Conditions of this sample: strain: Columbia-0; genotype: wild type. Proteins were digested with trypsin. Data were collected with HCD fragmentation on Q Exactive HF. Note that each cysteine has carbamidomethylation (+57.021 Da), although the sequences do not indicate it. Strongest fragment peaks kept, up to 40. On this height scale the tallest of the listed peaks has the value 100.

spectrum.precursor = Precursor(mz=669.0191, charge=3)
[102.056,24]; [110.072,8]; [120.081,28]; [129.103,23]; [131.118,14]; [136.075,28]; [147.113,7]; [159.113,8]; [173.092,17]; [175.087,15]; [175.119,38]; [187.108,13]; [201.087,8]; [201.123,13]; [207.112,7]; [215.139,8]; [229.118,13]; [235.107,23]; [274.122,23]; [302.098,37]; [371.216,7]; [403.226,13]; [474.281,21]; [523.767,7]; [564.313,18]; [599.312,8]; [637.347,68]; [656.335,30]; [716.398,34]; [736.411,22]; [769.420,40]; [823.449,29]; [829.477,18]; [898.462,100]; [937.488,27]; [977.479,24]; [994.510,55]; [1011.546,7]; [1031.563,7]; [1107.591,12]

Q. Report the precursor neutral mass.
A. 2004.035 Da; that is (m/z − 1.00728) times 3.

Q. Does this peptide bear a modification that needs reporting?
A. No modification to report.

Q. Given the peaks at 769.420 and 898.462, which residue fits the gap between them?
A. The residue matching the gap of 129.042 is glutamate (E), residue mass 129.043.

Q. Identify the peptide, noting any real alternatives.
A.
1. LREAEGLEIGNSVYWIR (99%)

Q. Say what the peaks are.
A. 102.056 is immonium E, 136.075 is immonium Y, 159.113 is int SV-CO, 173.092 is int EA-CO, 175.119 is y1, 187.108 is int SV, 201.087 is int EA, 474.281 is y3, 599.312 is b5, 637.347 is y4, 656.335 is b6, 736.411 is y5, 769.420 is b7, 823.449 is y6, 898.462 is b8, 937.488 is y7, 977.479 is y8-NH3, 994.510 is y8, 1011.546 is b9, 1107.591 is y9

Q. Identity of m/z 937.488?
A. m/z 937.488 = y7; the last 7 residues (NSVYWIR), charge 1+.

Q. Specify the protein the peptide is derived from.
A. mRNA cap guanine-N(7) methyltransferase 1 (At3g20650, Q9LHQ7), residues 216 to 232 (not unique: other genes encoding it, 1).

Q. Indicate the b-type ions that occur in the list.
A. b5, b6, b7, b8 and b9.

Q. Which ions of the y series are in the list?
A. y1, y3, y4, y5, y6, y7, y8 and y9.